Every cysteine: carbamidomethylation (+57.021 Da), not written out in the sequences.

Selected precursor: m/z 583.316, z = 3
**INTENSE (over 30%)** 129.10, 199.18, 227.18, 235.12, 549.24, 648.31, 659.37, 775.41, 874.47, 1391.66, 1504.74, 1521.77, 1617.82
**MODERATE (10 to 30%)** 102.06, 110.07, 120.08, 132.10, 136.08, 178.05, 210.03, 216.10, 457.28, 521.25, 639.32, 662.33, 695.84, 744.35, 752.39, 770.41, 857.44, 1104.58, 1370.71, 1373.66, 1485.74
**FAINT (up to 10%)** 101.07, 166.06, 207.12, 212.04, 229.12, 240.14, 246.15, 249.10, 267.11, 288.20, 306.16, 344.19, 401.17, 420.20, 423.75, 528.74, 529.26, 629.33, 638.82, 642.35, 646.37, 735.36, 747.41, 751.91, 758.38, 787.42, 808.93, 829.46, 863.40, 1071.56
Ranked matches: {"LLPHANEVSQKIGDNL": "99%"}
PTMs: none
Neutral mass: 1746.926 Da
Interpreted peaks: imm Q at 101.07; imm E at 102.06; imm H at 110.07; y1 at 132.10; a2 at 199.18; int PH-28 at 207.12; int SQ at 216.10; b2 at 227.18; y2-17 at 229.12; int PH at 235.12; y2 at 246.15; int PHA at 306.16; int SQK at 344.19; y4-17 at 401.17; int PHAN at 420.20; int SQKI at 457.28; int PHANE at 549.24; y6-17 at 642.35; b6 at 646.37; int PHANEV at 648.31; y6 at 659.37; a7 at 747.41; b14(2+) at 751.91; b7-17 at 758.38; y7-17 at 770.41; b7 at 775.41; y7 at 787.42; b15(2+) at 808.93; b8-17 at 857.44; b8 at 874.47; b10-18 at 1071.56; y14-17 at 1504.74; y14 at 1521.77; y15-17 at 1617.82

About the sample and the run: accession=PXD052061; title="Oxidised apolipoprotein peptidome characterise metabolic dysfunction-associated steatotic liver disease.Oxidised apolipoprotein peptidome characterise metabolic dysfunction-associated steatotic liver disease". Species of origin: Homo sapiens. The peptides went into the measurement without being digested by a protease. Acquired on Q Exactive.